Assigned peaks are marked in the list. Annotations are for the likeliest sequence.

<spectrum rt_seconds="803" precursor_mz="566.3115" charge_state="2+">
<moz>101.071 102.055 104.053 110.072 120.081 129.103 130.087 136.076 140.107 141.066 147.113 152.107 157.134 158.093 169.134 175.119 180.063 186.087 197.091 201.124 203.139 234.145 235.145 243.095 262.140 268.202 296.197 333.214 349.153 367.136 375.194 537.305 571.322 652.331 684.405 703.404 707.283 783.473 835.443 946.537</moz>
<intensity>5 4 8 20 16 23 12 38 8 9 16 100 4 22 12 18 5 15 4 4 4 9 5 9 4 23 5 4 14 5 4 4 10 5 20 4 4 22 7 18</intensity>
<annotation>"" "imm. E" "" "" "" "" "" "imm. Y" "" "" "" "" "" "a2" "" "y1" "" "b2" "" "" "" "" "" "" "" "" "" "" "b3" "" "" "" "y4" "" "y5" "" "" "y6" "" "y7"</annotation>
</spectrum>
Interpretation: NAYVIK(cr)AER, 99%
Mods: crotonylation on K6 | Theoretical neutral mass: 1130.6084 Da | Matched intensity: 34% | Bonds covered: 5 of 8 | Residues whose order the peaks leave open: N1-A2, K6-E8

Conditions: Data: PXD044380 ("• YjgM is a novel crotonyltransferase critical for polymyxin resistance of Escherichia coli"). The biological source of the sample is Escherichia coli. Sample details: material: whole-cell protein; genotype: wild type; extract: crotonyl-lysine peptide enrichment. The peptides result from digestion with trypsin. Instrument = Q Exactive; fragmentation = HCD.